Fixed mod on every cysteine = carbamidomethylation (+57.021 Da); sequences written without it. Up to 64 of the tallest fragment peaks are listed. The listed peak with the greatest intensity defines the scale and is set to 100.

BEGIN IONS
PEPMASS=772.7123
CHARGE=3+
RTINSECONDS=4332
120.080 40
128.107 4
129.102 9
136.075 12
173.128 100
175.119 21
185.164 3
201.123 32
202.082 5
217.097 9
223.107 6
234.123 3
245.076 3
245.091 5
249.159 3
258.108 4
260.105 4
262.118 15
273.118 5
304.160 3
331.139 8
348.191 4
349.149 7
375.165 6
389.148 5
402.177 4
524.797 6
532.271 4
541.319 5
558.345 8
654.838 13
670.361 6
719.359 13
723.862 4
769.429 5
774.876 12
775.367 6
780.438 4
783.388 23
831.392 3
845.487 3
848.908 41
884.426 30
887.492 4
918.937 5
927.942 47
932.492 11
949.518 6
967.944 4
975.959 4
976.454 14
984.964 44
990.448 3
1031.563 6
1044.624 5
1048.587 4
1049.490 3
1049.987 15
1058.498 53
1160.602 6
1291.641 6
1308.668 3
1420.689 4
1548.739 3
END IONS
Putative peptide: SIFNSAMQEMEVYVENIRR
Reliability: confident
Modifications: none | Molecular formula: C99H158N28O32S2 | Mass error: +4.8 ppm | Intensity explained: 88% | Protein: MYND-type zinc finger-containing chromatin reader ZMYND8 (ZMYND8, Q9ULU4) | Residues: 337-355 | Precursor neutral mass: 2315.115 Da | Order not fixed by the main ion series: S1-I2, M10-E11, Y13-E15, N16-R18
Fragment assignments: immonium F at 120.080, immonium Y at 136.075, a2 at 173.128, y1 at 175.119, b2 at 201.123, internal NS at 202.082, internal FN-CO at 234.123, internal QE at 258.108, internal MQ at 260.105, internal FN at 262.118, internal NSA at 273.118, internal FNS-H2O at 331.139, b3 at 348.191, internal FNS at 349.149, internal MQE at 389.148, y8++ at 524.797, y4-NH3 at 541.319, y4 at 558.345, y10++ at 654.838, y5-NH3 at 670.361, y11++ at 719.359, y6-NH3 at 769.429, y12-NH3++ at 774.876, y12++ at 783.388, y13++ at 848.908, y14++ at 884.426, y15-H2O++ at 918.937, y15++ at 927.942, y7-NH3 at 932.492, y7 at 949.518, y16-H2O++ at 975.959, y16-NH3++ at 976.454, y16++ at 984.964, y8-NH3 at 1031.563, y8 at 1048.587, y17-H2O++ at 1049.490, y17-NH3++ at 1049.987, y17++ at 1058.498, y9-NH3 at 1160.602, y10-NH3 at 1291.641, y10 at 1308.668, y11-NH3 at 1420.689, y12-NH3 at 1548.739

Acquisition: The sample was taken from Homo sapiens. Digestion protease: trypsin. MS/MS fragmentation: HCD.